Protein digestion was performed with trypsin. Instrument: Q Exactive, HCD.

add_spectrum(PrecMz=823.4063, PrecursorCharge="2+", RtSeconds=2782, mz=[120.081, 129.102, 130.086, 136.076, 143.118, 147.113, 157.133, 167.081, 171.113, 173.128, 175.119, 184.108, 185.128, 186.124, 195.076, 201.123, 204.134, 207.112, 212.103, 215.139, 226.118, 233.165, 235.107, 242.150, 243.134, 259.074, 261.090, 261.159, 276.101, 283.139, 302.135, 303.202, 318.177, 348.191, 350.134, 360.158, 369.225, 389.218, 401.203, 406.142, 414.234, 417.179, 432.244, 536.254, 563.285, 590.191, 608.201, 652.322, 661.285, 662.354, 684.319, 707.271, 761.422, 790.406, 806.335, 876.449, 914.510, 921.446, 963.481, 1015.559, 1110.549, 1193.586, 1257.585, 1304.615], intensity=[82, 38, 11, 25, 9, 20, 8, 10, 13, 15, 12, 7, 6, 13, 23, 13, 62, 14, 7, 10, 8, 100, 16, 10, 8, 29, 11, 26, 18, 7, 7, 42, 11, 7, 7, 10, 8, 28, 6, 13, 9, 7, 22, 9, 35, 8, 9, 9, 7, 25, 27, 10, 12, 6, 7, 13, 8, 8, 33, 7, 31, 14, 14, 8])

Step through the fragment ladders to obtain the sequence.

The precursor at m/z 823.4063 with charge 2+ has a neutral mass of 1644.798 Da.

The y series is read from the C-terminus and starts from water plus a proton (19.018):
y1 147.113: +128.095 = K
y2 204.134: +57.021 = G
y3 303.202: +99.068 = V
y4 432.244: +129.042 = E
y5 563.285: +131.041 = M
y6 662.354: +99.069 = V
y7 761.422: +99.068 = V
y8 876.449: +115.027 = D
y9 963.481: +87.032 = S
y10 1110.549: +147.068 = F
y11 1257.585: +147.036 = M(+15.99)
Step from the final y ion to the whole peptide (MH+): 388.22 = a stretch that the mass alone does not identify

b series, read from the N-terminus, beginning at a proton (1.007):
b2 261.159: +260.152 = possibly F + L/I (order not shown)
b3 389.218: +128.059 = Q
b4 536.254: +147.036 = M(+15.99)

Reading, N- to C-terminus: [gap 260.152]QM[Oxidation]FSDVVMEVGK (unresolved stretches are given as masses).

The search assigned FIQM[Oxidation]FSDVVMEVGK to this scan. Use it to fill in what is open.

The gap of 260.152 is FI, calculated 260.152.
Whole peptide: calculated 1644.789 Da, measured 1644.798.

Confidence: 0.99
Peak assignments: a2 = 233.165, immonium F = 120.081, y2 = 204.134, y3 = 303.202, y1-H2O = 129.102, y5 = 563.285, y9 = 963.481, y10 = 1110.549, b3 = 389.218, y12-H2O++ = 684.319, b2 = 261.159, y6 = 662.354, y4 = 432.244, y1 = 147.113, int QM[Oxidation] = 276.101, int FS = 235.107, y11 = 1257.585, int FS-CO = 207.112, y11-CH4SO = 1193.586, y8 = 876.449, y2-H2O = 186.124, y7 = 761.422, int ME = 261.090, y1-NH3 = 130.086, int VME = 360.158, int IQ = 242.150, y4-H2O = 414.234, b4 = 536.254, int SDV = 302.135, int MEVG = 417.179, int FSD = 350.134, int SDVV = 401.203